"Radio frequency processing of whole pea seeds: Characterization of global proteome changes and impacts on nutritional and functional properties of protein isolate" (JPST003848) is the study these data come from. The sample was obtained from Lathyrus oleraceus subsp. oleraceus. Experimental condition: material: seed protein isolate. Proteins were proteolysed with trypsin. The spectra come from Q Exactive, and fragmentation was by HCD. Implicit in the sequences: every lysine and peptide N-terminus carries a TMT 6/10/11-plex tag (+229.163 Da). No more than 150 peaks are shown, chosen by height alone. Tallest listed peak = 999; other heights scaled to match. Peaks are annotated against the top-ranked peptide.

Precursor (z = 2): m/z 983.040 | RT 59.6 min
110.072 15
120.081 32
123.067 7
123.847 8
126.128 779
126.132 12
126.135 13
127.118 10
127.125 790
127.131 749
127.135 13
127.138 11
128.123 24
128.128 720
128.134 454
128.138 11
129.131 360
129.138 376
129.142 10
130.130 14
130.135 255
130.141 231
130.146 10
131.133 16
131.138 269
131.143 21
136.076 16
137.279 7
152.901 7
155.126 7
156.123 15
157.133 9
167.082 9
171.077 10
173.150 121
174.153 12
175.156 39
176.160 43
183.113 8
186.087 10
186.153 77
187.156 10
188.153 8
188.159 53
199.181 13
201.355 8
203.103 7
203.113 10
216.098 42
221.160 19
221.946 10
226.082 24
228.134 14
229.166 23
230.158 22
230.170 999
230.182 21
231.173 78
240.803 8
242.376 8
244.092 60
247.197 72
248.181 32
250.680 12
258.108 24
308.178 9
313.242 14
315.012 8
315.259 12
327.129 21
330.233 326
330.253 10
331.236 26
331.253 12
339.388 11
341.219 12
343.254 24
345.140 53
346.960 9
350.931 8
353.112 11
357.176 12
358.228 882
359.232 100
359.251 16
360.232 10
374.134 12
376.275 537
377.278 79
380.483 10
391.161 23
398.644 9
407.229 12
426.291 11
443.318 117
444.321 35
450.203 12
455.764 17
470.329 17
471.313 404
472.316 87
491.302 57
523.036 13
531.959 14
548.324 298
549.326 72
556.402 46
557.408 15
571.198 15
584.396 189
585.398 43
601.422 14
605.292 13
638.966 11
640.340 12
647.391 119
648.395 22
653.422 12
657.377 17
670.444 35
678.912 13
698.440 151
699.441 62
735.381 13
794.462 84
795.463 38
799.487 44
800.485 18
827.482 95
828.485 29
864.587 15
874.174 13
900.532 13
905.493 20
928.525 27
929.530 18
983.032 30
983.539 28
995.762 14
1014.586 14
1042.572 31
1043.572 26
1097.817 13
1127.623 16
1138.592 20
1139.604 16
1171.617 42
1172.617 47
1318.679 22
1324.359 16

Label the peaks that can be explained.
120.081 [Imm-F] | 126.128 [tag reporter] | 126.132 [tag reporter] | 126.135 [tag reporter] | 127.118 [tag reporter] | 127.125 [tag reporter] | 127.131 [tag reporter] | 127.135 [tag reporter] | 127.138 [tag reporter] | 128.123 [tag reporter] | 128.128 [tag reporter] | 128.134 [tag reporter] | 128.138 [tag reporter] | 129.131 [tag reporter] | 129.138 [tag reporter] | 129.142 [tag reporter] | 130.130 [tag reporter] | 130.135 [tag reporter] | 130.141 [tag reporter] | 130.146 [tag reporter] | 131.133 [tag reporter] | 131.138 [tag reporter] | 131.143 [tag reporter] | 216.098 [int. TN] | 226.082 [int. NE-H2O] | 228.134 [int. LN] | 230.170 [tag ion] | 231.173 [tag ion isotope] | 244.092 [int. NE] | 327.129 [int. NET-H2O] | 330.233 [a1] | 331.236 [a1 isotope] | 341.219 [int. LLN] | 345.140 [int. NET] | 357.176 [int. LNE] | 358.228 [b1] | 359.232 [b1 isotope] | 359.251 [y1-NH3] | 360.232 [b1 2nd isotope] | 376.275 [y1] | 377.278 [y1 isotope] | 391.161 [int. NEF] | 443.318 [a2] | 444.321 [a2 isotope] | 471.313 [b2] | 472.316 [b2 isotope] | 491.302 [y2] | 548.324 [y3] | 549.326 [y3 isotope] | 556.402 [a3] | 557.408 [a3 isotope] | 584.396 [b3] | 585.398 [b3 isotope] | 647.391 [y4] | 648.395 [y4 isotope] | 670.444 [a4] | 698.440 [b4] | 699.441 [b4 isotope] | 794.462 [y5] | 795.463 [y5 isotope] | 799.487 [a5] | 800.485 [a5 isotope] | 827.482 [b5] | 828.485 [b5 isotope] | 900.532 [a6] | 905.493 [y6-H2O] | 928.525 [b6] | 929.530 [b6 isotope] | 983.032 [p^2] | 983.539 [p^2 isotope] | 1042.572 [b7] | 1043.572 [b7 isotope] | 1138.592 [y8] | 1139.604 [y8 isotope] | 1171.617 [b8] | 1172.617 [b8 isotope] | 1318.679 [b9]

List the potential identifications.
QLLNETNEFVGDK (firm, 99%)

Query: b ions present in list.
b1, b2, b3, b4, b5, b6, b7, b8 and b9.

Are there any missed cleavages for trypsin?
No.